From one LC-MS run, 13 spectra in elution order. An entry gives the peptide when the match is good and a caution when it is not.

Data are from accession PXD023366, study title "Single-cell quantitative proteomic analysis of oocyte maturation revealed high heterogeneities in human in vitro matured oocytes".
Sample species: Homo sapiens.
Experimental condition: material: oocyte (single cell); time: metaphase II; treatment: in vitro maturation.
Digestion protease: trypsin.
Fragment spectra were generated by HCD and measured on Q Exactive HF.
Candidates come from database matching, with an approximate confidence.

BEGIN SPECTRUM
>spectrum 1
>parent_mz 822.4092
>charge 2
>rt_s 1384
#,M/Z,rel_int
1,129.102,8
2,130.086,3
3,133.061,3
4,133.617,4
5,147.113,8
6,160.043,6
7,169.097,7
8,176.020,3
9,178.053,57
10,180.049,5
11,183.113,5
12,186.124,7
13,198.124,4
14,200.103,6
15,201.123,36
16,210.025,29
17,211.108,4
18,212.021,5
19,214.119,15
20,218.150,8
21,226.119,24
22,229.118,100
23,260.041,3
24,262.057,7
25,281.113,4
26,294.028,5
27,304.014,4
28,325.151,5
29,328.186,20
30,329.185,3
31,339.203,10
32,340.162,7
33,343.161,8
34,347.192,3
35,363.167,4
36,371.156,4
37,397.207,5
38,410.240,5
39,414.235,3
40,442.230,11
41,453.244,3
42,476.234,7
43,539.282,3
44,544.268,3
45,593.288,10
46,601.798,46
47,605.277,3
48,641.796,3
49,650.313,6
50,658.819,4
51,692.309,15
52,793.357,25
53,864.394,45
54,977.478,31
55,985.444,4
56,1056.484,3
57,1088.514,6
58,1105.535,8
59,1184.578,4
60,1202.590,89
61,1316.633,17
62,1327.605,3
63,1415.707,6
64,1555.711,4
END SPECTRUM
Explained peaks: y1 +K at 147.113, y2 +A at 218.150, y3 +E at 347.192, y4 +E at 476.234, y5 +E at 605.277, y6 +S at 692.309, y7 +T at 793.357, y8 +A at 864.394, y9 +L at 977.478, y10 +Q at 1105.535, y11 +P at 1202.590, y11++ at 601.798, y12 +N at 1316.633, y12++ at 658.819, y13 +V at 1415.707, b2 +VE at 229.118, b3 +V at 328.186, b4 +N at 442.230, b5 +P at 539.282, y1-H2O at 129.102, y1-NH3 at 130.086, y3-H2O at 329.185, y10-NH3 at 1088.514, y10-H2O++ at 544.268, y11-H2O at 1184.578, y11-NH3++ at 593.288, b2-H2O at 211.108, b6-NH3 at 650.313, a2 at 201.123, a4 at 414.235, int. VN-CO at 186.124, int. PQ-CO at 198.124, int. VN at 214.119, int. PQ at 226.119, int. EVN-H2O at 325.151, int. PQL at 339.203, int. NPQ at 340.162, int. EVN at 343.161, int. PQLA at 410.240, int. NPQL at 453.244
First choice: VEVNPQLATSEEEAK (confidence 0.99)
Molecular formula: C69H114N18O28; Backbone bonds with an ion: 13 of 14; Measured neutral mass: 1642.804 Da

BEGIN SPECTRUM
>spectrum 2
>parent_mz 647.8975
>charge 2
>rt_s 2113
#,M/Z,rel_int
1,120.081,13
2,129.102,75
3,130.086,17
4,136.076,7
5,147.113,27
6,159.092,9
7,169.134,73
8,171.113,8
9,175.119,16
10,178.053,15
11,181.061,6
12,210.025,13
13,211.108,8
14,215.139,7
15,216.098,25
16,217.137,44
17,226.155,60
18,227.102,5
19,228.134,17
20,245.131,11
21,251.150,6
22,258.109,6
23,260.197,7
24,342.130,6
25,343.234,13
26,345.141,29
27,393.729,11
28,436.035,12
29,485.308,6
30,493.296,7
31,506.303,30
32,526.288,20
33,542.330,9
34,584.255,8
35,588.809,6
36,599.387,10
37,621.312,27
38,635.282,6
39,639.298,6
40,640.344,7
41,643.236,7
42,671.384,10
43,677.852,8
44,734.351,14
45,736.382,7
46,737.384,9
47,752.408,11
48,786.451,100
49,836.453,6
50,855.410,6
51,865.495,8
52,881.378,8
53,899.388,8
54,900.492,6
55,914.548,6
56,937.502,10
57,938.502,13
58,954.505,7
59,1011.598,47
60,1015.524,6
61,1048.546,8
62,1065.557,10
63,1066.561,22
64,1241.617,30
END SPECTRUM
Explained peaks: y1 +K at 147.113, y2 +I at 260.197, y4 +PQ at 485.308, y5 +G at 542.330, y7 +PF at 786.451, y7++ at 393.729, y8 +K at 914.548, y9 +P at 1011.598, y9++ at 506.303, b2 +LG at 171.113, y1-H2O at 129.102, y1-NH3 at 130.086, int. PFGPQI at 640.344, imm F at 120.081
First choice: LGIPKPFGPQIK (confidence 0.99)
Molecular formula: C63H103N15O14; Backbone bonds with an ion: 8 of 11; Measured neutral mass: 1293.780 Da

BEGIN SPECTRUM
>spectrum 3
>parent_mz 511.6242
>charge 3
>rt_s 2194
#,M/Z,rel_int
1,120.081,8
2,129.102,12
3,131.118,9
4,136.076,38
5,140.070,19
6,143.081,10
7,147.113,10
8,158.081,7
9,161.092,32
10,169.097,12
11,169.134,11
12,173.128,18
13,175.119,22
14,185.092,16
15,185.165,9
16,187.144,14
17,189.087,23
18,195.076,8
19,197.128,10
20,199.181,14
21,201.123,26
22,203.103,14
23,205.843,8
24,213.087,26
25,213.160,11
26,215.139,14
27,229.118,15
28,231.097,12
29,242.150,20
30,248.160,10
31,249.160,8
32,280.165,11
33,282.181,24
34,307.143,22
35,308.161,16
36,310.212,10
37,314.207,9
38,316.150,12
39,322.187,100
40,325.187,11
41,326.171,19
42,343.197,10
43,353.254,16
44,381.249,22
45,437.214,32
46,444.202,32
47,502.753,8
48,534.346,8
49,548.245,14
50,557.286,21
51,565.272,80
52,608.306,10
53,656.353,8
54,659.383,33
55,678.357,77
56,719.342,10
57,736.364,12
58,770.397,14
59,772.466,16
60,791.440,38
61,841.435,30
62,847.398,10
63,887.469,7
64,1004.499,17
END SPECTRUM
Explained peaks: y1 +K at 147.113, y2 +T at 248.160, y5 +C(cam)SI at 608.306, y6 +Q at 736.364, b2 +LQ at 242.150, b3 +T at 343.197, y1-H2O at 129.102, y6-NH3 at 719.342, y7-NH3 at 847.398, b3-H2O at 325.187, b3-NH3 at 326.171
First choice: LQTLVLQQC(cam)SITK picked at isotope +1 (confidence 0.90)
Molecular formula: C66H118N18O21S; Backbone bonds with an ion: 6 of 12; Measured neutral mass: 1531.851 Da (M+1 peak)

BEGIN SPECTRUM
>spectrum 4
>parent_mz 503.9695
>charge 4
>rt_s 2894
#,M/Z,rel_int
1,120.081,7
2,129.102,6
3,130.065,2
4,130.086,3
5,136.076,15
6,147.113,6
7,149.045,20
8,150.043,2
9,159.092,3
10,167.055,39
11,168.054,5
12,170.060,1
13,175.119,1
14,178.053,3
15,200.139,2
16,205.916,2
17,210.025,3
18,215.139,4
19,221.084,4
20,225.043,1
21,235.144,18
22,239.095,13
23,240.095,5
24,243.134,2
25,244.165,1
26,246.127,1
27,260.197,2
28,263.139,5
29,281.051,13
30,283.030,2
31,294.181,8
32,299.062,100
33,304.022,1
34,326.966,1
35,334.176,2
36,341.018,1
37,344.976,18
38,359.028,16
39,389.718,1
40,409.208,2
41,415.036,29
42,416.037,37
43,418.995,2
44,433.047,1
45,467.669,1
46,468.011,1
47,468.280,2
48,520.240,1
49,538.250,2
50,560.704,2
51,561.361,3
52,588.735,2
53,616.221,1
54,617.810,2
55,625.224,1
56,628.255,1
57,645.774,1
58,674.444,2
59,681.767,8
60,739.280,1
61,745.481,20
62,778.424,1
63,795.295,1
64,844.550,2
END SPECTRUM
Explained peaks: y1 +K at 147.113, y2 +F at 294.181, y3 +D at 409.208, y4 +E at 538.250, y10++ at 628.255, b2 +IE at 243.134, b9++ at 588.735, b11++ +AD at 681.767, y1-H2O at 129.102, y1-NH3 at 130.086, y4-H2O at 520.240, a2 at 215.139, imm F at 120.081, imm W at 159.092
First choice: IEWLESHQDADIEDFK with a calcium ion in place of two protons (+37.947 Da); the site is not settled (confidence 0.40)
Measured neutral mass: 2011.849 Da

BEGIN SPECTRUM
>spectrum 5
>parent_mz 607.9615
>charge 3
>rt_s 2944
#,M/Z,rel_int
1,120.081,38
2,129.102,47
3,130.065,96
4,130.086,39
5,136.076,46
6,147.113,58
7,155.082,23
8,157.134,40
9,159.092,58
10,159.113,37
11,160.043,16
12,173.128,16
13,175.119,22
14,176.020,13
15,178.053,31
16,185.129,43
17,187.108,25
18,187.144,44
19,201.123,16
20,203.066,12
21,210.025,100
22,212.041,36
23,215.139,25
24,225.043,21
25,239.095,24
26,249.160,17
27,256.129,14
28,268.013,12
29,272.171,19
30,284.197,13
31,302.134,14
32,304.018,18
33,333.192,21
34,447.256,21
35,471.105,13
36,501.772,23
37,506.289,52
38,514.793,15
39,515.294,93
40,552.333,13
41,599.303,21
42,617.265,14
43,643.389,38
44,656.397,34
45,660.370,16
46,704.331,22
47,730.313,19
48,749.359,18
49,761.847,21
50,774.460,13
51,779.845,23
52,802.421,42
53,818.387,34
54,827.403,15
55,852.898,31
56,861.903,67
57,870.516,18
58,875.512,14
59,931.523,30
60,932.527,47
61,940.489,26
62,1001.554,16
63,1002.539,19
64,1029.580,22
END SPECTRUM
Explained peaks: y1 +K at 147.113, y12++ at 704.331, y13++ +D at 761.847, y14++ +L at 818.387, y15++ +S at 861.903, b2 +VS at 187.108, b11++ at 617.265, y1-H2O at 129.102, y1-NH3 at 130.086, y15-H2O++ at 852.898, b14-H2O++ at 779.845, a2 at 159.113, imm F at 120.081
First choice: VSLDVNHFAPDELTVK, carrying a calcium ion in place of two protons (+37.947 Da) at an undetermined site (confidence 0.40)
Measured neutral mass: 1820.863 Da

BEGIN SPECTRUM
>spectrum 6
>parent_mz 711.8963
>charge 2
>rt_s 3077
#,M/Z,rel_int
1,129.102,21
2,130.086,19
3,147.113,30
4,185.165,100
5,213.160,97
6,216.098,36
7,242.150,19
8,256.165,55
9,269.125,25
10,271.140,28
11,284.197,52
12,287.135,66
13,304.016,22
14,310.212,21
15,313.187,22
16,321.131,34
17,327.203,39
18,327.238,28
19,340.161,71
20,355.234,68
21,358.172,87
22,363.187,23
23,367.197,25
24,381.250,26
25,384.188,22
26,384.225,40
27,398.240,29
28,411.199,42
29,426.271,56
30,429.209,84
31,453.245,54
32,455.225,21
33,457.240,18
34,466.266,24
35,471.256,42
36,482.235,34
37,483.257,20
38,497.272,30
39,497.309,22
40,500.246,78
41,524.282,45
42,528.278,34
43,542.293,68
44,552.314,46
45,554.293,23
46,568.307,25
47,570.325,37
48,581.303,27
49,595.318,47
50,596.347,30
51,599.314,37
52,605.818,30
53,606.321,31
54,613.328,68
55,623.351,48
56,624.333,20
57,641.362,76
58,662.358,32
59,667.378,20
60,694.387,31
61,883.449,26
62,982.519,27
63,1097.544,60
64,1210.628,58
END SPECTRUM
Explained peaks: no ion series assigned
First choice: no confident match
Measured neutral mass: 1421.778 Da

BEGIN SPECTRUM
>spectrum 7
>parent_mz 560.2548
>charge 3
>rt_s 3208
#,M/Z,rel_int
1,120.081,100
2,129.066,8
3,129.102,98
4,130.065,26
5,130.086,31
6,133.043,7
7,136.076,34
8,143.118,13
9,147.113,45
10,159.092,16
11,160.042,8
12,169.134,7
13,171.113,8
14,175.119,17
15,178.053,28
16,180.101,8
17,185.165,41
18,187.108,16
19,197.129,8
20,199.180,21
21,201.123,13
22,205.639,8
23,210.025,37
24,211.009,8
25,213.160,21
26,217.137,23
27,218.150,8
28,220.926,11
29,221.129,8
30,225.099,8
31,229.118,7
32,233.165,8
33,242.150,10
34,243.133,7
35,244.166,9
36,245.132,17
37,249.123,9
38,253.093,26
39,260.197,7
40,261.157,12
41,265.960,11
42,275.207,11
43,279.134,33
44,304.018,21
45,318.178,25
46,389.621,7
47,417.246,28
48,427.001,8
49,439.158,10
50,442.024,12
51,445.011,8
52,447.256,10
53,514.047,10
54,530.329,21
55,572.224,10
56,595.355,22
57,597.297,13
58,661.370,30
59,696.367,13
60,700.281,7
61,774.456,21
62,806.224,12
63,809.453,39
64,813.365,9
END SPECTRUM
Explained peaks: y1 +K at 147.113, y2 +N at 261.157, y3 +G at 318.178, y4 +V at 417.246, y5 +L at 530.329, y6 +M at 661.370, y7 +I at 774.456, b2 +DH at 253.093, b7 at 806.224, y1-H2O at 129.102, y1-NH3 at 130.086, a2 at 225.099
First choice: DHADSNIVIMLVGNK + an iron(III) ion in place of three protons (+52.911 Da) (site open) (confidence 0.90)
Measured neutral mass: 1677.743 Da

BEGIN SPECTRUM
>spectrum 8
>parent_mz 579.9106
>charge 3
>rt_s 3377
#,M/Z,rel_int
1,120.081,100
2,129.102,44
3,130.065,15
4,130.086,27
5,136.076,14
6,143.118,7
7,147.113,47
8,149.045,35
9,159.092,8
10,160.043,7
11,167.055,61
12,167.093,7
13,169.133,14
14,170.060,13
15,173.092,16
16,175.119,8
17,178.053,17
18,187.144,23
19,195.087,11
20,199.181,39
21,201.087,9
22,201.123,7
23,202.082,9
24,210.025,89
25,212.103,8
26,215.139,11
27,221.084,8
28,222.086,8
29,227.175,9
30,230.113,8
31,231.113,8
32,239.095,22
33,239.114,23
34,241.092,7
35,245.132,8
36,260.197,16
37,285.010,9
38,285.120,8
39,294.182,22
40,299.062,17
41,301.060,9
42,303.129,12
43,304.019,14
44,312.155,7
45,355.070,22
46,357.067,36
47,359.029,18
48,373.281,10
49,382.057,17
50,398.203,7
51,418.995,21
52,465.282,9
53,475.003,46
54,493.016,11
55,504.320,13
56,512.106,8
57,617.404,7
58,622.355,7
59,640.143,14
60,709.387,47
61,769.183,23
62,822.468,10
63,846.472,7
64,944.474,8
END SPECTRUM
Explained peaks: y1 +K at 147.113, y2 +F at 294.182, y5 +NTL at 622.355, y6 +S at 709.387, y7 +I at 822.468, b3 +AE(fe)Q at 382.057, b5 +EE at 640.143, b6 +E at 769.183, y1-H2O at 129.102, y1-NH3 at 130.086, int. SNT-H2O at 285.120, int. SNT at 303.129, imm F at 120.081
First choice: AEQEEEFISNTLFK with an iron(III) ion in place of three protons (+52.911 Da); the site is not settled (confidence 0.90)
Measured neutral mass: 1736.710 Da

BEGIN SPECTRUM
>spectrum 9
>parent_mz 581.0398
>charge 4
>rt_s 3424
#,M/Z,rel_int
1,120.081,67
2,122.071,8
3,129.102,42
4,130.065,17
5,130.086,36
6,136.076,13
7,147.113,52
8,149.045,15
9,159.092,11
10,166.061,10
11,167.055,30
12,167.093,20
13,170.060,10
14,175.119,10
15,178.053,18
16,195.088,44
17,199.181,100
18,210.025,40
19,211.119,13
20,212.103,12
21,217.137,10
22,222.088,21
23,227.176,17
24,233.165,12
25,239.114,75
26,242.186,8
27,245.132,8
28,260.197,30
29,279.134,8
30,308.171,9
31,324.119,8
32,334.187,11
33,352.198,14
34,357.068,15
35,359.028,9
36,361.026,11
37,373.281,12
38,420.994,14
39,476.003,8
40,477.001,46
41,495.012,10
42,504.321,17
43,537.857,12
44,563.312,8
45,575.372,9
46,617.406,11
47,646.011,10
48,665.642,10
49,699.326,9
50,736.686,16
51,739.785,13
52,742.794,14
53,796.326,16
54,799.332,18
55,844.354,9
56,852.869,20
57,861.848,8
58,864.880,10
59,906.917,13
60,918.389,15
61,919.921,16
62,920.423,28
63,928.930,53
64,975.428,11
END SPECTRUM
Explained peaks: y1 +K at 147.113, y2 +I at 260.197, y3 +L at 373.281, y4 +M at 504.321, y5 +I at 617.406, y16++ at 928.930, y19+++ +ITH at 736.686, b2 +II at 227.176, b15++ at 852.869, y1-H2O at 129.102, y1-NH3 at 130.086, y2-H2O at 242.186, y16-H2O++ at 919.921, y16-NH3++ at 920.423, b15-NH3++ at 844.354, a2 at 199.181, int. ITH-H2O at 334.187, int. ITH at 352.198, imm F at 120.081
First choice: IITHPNFNGNTLDNDIMLIK with a potassium ion in place of a proton (+37.956 Da); the site is not settled (confidence 0.40)
Measured neutral mass: 2320.130 Da

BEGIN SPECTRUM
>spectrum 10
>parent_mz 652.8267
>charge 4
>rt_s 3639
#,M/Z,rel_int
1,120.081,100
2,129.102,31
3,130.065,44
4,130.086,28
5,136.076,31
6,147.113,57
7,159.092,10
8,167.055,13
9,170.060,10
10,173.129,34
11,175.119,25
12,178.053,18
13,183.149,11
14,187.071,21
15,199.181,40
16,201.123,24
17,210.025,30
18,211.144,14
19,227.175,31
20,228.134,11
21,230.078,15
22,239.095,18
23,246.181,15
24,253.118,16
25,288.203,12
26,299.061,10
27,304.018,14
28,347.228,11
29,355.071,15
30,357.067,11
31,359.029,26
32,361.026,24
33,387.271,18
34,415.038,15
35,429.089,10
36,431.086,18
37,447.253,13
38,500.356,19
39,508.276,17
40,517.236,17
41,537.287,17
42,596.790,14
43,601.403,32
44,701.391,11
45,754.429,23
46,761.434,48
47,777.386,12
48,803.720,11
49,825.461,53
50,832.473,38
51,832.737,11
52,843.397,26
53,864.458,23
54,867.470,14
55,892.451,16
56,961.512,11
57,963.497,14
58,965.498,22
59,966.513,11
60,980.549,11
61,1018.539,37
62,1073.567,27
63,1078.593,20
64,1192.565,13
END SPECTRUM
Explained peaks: y1 +K at 147.113, y2 +V at 246.181, y3 +T at 347.228, y9 at 1073.567, y9++ at 537.287, b2 +LS at 201.123, b9++ at 517.236, y1-H2O at 129.102, y1-NH3 at 130.086, a2 at 173.129, imm F at 120.081
First choice: LSQERPGVLLNQFPC(cam)ENLLTVK, carrying an iron(III) ion in place of three protons (+52.911 Da) at an undetermined site (confidence 0.40)
Measured neutral mass: 2607.278 Da

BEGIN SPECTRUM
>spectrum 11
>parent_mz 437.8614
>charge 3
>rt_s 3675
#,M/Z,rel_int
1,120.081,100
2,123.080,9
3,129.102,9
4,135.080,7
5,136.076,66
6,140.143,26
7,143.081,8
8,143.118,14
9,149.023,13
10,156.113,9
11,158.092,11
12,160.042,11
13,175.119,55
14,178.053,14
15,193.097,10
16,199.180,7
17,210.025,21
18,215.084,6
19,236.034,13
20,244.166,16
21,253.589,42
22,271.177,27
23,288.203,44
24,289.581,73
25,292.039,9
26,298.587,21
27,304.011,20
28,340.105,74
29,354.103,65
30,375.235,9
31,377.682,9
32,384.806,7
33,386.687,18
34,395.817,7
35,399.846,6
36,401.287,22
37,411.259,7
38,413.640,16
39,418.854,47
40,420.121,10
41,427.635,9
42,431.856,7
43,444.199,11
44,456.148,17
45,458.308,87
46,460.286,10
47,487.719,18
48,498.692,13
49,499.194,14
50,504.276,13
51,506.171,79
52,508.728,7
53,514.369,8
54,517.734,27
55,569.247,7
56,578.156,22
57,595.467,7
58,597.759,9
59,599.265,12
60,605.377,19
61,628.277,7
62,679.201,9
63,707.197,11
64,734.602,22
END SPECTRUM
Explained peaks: y1 +R at 175.119, y2 +I at 288.203, y3 +I at 401.287, y4 +G at 458.308, y5 +F at 605.377, y7++ +D(ca)E at 444.199, y8++ +F at 517.734, y9++ +Y at 599.265, y9+++ at 399.846, y10+++ +G at 418.854, b5 at 578.156, b6 +E at 707.197, y1-NH3 at 158.092, y2-NH3 at 271.177, y8-H2O++ at 508.728, a6 at 679.201, prec-H2O+++ at 431.856, imm F at 120.081, imm Y at 136.076
First choice: GGYFDEFGIIR with a calcium ion in place of two protons (+37.947 Da) (unlocalised) (confidence 0.90)
Measured neutral mass: 1310.562 Da

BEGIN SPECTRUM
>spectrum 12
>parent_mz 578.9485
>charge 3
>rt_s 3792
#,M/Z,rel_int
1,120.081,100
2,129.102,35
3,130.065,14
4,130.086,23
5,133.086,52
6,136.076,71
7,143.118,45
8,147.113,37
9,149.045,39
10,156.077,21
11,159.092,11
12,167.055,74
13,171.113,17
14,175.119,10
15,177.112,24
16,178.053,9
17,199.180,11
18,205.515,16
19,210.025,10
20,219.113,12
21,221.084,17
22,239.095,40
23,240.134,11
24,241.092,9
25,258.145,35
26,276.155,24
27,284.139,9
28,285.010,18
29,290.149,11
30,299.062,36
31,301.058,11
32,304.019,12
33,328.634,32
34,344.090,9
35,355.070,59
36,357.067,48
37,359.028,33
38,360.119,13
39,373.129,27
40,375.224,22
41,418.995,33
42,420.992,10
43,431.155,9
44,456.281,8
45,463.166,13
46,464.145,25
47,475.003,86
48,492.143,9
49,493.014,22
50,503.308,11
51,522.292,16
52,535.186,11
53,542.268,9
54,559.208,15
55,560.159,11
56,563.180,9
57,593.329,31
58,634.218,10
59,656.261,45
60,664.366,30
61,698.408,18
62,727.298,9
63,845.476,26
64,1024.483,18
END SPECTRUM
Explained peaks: y1 +H at 156.077, y3 +C(cam)G at 373.129, y4 +W at 559.208, y5 +P at 656.261, y5++ at 328.634, y6 +A at 727.298, b4 at 456.281, b6 +IE at 698.408, b7 +F at 845.476, imm F at 120.081, imm Y at 136.076, imm W at 159.092
First choice: KDVLIEFYAPWC(cam)GH (confidence 0.99)
Molecular formula: C82H115N19O21S; Backbone bonds with an ion: 8 of 13; Measured neutral mass: 1733.824 Da

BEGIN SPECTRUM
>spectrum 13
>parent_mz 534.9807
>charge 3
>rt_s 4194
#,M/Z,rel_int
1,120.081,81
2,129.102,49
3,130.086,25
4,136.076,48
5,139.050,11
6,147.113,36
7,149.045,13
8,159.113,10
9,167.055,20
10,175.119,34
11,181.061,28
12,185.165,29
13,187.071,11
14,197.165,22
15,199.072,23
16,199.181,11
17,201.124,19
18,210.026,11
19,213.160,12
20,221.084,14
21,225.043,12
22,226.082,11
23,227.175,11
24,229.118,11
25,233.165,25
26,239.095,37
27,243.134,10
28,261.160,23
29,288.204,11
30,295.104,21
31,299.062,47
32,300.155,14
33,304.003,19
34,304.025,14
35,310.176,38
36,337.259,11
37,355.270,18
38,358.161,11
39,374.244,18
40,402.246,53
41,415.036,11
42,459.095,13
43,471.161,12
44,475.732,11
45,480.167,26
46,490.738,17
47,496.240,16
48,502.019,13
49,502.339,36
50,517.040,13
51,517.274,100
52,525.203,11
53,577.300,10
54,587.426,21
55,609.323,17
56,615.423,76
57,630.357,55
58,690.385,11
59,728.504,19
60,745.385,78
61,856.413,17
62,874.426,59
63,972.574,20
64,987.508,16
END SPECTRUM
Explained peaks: y1 +R at 175.119, y2 +I at 288.204, y3 +N at 402.246, y4 +D at 517.274, y5 +L at 630.357, y6 +D at 745.385, y7 +E at 874.426, y8 +L at 987.508, b3 +KLL at 355.270, b4 +F at 502.339, b5 +I at 615.423, b6 +L at 728.504, b8 +ED at 972.574, y7-H2O at 856.413, b3-H2O at 337.259, a5 at 587.426, int. LL-CO at 199.181, int. DL-CO at 201.124, int. LL at 227.175, int. DL at 229.118, int. LF-CO at 233.165, int. LE at 243.134, int. LF at 261.160, int. LED at 358.161, int. LLF at 374.244, imm F at 120.081
First choice: KLLFILEDLDNIR picked at isotope +1 (confidence 0.99)
Molecular formula: C74H124N18O21; Backbone bonds with an ion: 10 of 12; Measured neutral mass: 1601.920 Da (M+1 peak)